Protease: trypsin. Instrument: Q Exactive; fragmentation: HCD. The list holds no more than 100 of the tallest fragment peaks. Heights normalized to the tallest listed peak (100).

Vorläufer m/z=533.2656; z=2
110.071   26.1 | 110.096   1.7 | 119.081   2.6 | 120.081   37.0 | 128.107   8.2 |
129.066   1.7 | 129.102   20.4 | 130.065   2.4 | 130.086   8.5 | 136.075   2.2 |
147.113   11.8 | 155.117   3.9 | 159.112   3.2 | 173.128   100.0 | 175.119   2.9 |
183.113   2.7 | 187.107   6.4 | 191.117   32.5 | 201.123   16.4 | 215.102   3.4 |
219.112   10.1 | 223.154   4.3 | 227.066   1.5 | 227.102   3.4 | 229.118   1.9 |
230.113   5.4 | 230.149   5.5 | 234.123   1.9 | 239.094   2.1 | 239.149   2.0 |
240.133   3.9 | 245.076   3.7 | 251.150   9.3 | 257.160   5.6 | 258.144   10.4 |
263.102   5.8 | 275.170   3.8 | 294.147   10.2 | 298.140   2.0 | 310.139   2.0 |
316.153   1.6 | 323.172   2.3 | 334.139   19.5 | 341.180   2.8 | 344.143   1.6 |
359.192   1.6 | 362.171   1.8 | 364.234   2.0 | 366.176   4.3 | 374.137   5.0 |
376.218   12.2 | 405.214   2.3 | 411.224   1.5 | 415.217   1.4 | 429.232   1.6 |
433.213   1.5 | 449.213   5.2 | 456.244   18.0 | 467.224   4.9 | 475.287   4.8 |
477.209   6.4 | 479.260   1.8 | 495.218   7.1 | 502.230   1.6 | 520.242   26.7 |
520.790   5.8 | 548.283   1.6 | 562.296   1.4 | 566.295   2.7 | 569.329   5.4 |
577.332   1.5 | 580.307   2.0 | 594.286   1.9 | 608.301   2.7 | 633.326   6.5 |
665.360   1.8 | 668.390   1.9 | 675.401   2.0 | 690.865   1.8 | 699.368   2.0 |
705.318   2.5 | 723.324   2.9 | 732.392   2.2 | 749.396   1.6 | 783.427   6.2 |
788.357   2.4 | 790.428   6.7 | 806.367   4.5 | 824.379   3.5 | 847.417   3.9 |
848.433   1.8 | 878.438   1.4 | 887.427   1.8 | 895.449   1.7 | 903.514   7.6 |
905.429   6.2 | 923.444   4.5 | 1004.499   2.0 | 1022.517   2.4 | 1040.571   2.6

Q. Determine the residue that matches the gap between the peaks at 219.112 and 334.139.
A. The gap amounts to 115.027; the matching residue is aspartate (D) at residue mass 115.027.

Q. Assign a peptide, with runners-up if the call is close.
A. AFDVLPEM[Oxidation]K (prob. 90%)

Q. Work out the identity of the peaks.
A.
147.113	y1+
294.147	y2+
520.242	y4+
633.326	y5+
732.392	y6+
847.417	y7+
219.112	b2+
334.139	b3+
129.102	y1-H2O+
130.086	y1-NH3+
230.149	y2-CH4SO+
359.192	y3-CH4SO+
456.244	y4-CH4SO+
502.230	y4-H2O+
569.329	y5-CH4SO+
783.427	y7-CH4SO+
191.117	a2+
362.171	internal-FDV
374.137	internal-PEM[Oxidation]
120.081	immonium F

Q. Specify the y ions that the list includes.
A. y1, y2, y4, y5, y6 and y7.

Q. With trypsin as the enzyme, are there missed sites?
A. No missed sites.

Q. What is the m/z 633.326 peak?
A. The ion at m/z 633.326 is y5+, corresponding to the last 5 residues (LPEMK), charge 1+.

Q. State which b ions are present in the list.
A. b2 and b3.